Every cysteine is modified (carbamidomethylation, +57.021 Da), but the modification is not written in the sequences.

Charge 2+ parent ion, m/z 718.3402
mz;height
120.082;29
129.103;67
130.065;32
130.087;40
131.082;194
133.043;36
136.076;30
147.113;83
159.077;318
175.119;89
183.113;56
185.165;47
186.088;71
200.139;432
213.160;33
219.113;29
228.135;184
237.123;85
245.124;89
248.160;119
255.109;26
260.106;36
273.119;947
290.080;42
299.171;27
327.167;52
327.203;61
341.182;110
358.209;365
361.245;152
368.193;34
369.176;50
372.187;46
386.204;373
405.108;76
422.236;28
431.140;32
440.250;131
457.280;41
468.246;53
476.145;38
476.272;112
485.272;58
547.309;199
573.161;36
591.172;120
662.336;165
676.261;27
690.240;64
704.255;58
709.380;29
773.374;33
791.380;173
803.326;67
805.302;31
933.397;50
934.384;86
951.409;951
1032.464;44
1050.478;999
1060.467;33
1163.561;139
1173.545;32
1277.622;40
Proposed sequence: SANIVCEDADLTK [very high]
Elemental formula: C58H98N16O24S; Monoisotopic mass: 1434.6661 Da; Precursor error: -0.1 ppm; Backbone bonds with an ion: 11 of 12; Source protein: Aldehyde dehydrogenase (FRAAL4196, Q0RI34); Protein positions: 261-273; Organism: Frankia alni; Residues the ladder does not order: S1-A2
Assigned peaks: 147.113 -> y1, 248.160 -> y2, 361.245 -> y3, 476.272 -> y4, 547.309 -> y5, 662.336 -> y6, 791.380 -> y7, 951.409 -> y8, 1050.478 -> y9, 1163.561 -> y10, 159.077 -> b2, 273.119 -> b3, 386.204 -> b4, 485.272 -> b5, 129.103 -> y1-H2O, 130.087 -> y1-NH3, 773.374 -> y7-H2O, 933.397 -> y8-H2O, 934.384 -> y8-NH3, 1032.464 -> y9-H2O, 255.109 -> b3-H2O, 368.193 -> b4-H2O, 369.176 -> b4-NH3, 468.246 -> b5-NH3, 131.082 -> a2, 245.124 -> a3, 358.209 -> a4, 457.280 -> a5, 185.165 -> IV-CO internal, 186.088 -> AN internal, 200.139 -> NI-CO internal, 213.160 -> IV internal, 228.135 -> NI internal, 260.106 -> VC internal, 290.080 -> CE internal, 299.171 -> ANI internal, 327.203 -> NIV internal, 405.108 -> CED internal, 431.140 -> EDAD internal, 476.145 -> CEDA internal, 133.043 -> immonium C(cam)

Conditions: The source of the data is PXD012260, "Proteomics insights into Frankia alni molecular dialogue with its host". Organism: Frankia alni ACN14a. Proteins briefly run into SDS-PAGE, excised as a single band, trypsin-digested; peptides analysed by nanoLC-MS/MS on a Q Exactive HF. Sample conditions: strain: ACN14a. Enzyme used for proteolysis: trypsin.